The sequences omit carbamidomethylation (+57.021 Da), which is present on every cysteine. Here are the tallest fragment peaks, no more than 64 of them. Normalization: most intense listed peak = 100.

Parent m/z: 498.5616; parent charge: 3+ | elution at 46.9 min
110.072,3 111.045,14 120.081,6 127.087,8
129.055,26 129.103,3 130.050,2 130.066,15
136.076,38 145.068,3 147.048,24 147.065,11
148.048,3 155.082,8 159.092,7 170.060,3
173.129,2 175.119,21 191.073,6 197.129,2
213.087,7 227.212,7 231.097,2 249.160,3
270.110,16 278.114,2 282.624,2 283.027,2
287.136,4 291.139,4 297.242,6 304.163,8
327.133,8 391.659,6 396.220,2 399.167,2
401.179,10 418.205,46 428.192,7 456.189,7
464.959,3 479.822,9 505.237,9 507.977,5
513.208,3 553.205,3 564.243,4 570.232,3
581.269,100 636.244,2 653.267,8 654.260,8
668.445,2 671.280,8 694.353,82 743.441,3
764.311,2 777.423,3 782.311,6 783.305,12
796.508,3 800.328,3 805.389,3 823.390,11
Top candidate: GPDWNTELYNER
Assignment confidence: 99%
Lower-ranked matches: -
Modified residues: none
Calculated mass: 1492.6583 Da
Mass error: +3.1 ppm
Explained intensity: 66%
Cleavages seen: 10 of 11
Protein's organism: Homo sapiens
Precursor neutral mass: 1492.663 Da
Order taken from the database: G1-P2
Matched peaks:
| m/z | ion |
|---|---|
| 127.087 | a(2) |
| 136.076 | imm. Y |
| 155.082 | b(2) |
| 159.092 | imm. W |
| 175.119 | y(1) |
| 213.087 | internal PD |
| 231.097 | internal TE |
| 270.110 | b(3) |
| 278.114 | internal YN |
| 282.624 | y(4)-NH3^2 |
| 287.136 | y(2)-NH3 |
| 291.139 | y(4)^2 |
| 304.163 | y(2) |
| 399.167 | internal PDW |
| 401.179 | y(3)-NH3 |
| 418.205 | y(3) |
| 428.192 | a(4) |
| 456.189 | b(4) |
| 513.208 | internal PDWN |
| 553.205 | b(5)-NH3 |
| 564.243 | y(4)-NH3 |
| 570.232 | b(5) |
| 581.269 | y(4) |
| 653.267 | b(6)-H2O |
| 671.280 | b(6) |
| 694.353 | y(5) |
| 782.311 | b(7)-H2O |
| 800.328 | b(7) |
| 805.389 | y(6)-H2O |
| 823.390 | y(6) |

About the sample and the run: Sample from Homo sapiens. The digestion used trypsin. Fragment ions were generated by HCD.